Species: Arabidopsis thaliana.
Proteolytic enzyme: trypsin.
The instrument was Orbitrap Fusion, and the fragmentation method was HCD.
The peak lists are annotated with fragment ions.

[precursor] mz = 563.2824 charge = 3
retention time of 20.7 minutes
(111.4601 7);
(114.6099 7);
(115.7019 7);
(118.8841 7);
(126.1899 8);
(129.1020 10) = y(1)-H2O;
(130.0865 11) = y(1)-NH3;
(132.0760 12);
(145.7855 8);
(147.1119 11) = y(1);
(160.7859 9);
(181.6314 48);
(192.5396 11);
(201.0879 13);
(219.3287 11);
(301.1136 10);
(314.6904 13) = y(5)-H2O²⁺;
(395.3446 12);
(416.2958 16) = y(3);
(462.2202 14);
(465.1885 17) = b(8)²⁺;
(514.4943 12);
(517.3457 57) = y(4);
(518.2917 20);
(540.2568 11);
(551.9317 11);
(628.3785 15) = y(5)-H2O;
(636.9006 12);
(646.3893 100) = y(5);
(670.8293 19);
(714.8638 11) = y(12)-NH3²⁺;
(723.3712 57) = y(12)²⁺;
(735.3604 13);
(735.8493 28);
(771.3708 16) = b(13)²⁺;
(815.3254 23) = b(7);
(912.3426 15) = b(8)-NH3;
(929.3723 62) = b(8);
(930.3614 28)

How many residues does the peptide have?
14 residues in total.

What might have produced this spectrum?
NQGREDDNIETIRK (confident)

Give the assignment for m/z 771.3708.
The ion observed at m/z 771.3708 is b(13)²⁺. It represents the first 13 residues (NQGREDDNIETIR), charge 2+.